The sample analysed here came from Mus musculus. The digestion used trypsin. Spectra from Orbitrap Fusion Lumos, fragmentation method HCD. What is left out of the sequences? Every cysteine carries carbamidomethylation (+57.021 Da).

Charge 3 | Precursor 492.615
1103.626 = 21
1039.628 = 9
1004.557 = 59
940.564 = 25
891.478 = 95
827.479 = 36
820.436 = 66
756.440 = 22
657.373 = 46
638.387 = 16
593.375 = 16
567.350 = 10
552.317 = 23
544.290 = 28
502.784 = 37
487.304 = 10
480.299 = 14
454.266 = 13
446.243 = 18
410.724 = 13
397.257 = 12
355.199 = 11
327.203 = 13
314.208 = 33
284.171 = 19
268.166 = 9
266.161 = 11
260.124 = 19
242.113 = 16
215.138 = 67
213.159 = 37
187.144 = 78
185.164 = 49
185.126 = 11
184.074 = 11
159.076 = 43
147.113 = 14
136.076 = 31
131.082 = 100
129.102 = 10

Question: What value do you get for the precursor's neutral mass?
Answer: 1474.823 Da. Working: subtract the proton mass 1.00728 from the m/z, then multiply by 3.

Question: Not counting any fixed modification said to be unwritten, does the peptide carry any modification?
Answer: Yes, as follows: oxidation on M10.

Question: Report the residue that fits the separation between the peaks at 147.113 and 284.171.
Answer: The gap comes to 137.058. The residue that fits is histidine (H), residue mass 137.059.

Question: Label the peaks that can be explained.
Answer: y1 +K 147.113; y2 +H 284.171; y3 +I 397.257; y4 +M[Oxidation] 544.290; y5 +L 657.373; y6 +Y 820.436; y6++ 410.724; y7 +A 891.478; y7++ 446.243; y8 +L 1004.557; y8++ 502.784; y9 +V 1103.626; y9++ 552.317; b2 +SA 159.076; b3 +T 260.124; y1-H2O 129.102; y2-H2O 266.161; y5-CH4SO 593.375; y6-CH4SO 756.440; y7-CH4SO 827.479; y8-CH4SO 940.564; y9-CH4SO 1039.628; b3-H2O 242.113; b4-H2O 355.199; b5-H2O 454.266; b6-H2O 567.350; b7-H2O 638.387; a2 131.082; int(LA) 185.126; int(LV-CO) 185.164; int(TL-CO) 187.144; int(LV) 213.159; int(TL) 215.138; int(TLV) 314.208; imm Y 136.076

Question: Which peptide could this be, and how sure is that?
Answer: SATLVLAYLM[Oxidation]IHK (0.99)

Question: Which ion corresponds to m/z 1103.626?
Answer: m/z 1103.626, ion y9, the last 9 residues (VLAYLMIHK), charge 1+.

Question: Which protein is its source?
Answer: Dual specificity phosphatase 29 (Dusp29, Q8BK84), residues 153 to 165.

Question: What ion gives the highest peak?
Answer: m/z 131.082 corresponds to a2, i.e. the first 2 residues (SA), charge 1+, minus CO.

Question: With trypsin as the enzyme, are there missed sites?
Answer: No site was missed.